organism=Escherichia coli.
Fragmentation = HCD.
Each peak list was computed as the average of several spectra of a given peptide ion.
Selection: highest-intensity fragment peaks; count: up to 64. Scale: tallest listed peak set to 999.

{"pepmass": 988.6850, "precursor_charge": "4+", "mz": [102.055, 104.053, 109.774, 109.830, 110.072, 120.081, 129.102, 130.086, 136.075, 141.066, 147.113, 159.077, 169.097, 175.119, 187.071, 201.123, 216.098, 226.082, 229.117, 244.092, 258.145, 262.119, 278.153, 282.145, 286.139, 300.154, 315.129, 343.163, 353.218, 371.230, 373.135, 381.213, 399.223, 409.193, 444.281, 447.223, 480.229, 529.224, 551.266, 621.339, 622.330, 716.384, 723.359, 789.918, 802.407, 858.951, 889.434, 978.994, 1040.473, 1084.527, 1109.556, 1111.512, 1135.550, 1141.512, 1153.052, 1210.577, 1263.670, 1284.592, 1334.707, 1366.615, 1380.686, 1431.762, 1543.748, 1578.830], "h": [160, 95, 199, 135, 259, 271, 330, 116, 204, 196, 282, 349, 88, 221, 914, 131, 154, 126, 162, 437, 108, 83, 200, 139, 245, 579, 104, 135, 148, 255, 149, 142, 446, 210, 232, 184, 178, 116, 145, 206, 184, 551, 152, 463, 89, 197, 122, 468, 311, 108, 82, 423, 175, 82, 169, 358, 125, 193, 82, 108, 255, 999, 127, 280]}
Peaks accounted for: 147.113 -> y1 +K, 278.153 -> y2 +M, 409.193 -> y3 +M, 480.229 -> y4 +A, 551.266 -> y5 +A, 723.359 -> y7 +TA, 1040.473 -> y10 +STE, 1111.512 -> y11 +A, 1210.577 -> y12 +V, 1380.686 -> y14 +GI, 1543.748 -> y15 +Y, 889.434 -> y17^2+ +PH, 1084.527 -> y21^2+, 1153.052 -> y22^2+ +H, 129.102 -> y1-H2O, 130.086 -> y1-NH3, 258.145 -> int(VAS), 286.139 -> int(TSP), 315.129 -> int(NEA), 343.163 -> int(VNE), 371.230 -> int(IVAS), 373.135 -> int(NEE), 102.055 -> immonium E, 104.053 -> immonium M, 110.072 -> immonium H, 120.081 -> immonium F, 136.075 -> immonium Y
Peptide matches:
#1 GDVNEETFNEAYM[Oxidation]MHTTTSPHYGIVASTETAAAMMK (tentative, 50%)
#2 GDVNEETFNEAYMM[Oxidation]HTTTSPHYGIVASTETAAAMMK (tentative, 40%)
Positional isomers that this scan does not fully resolve.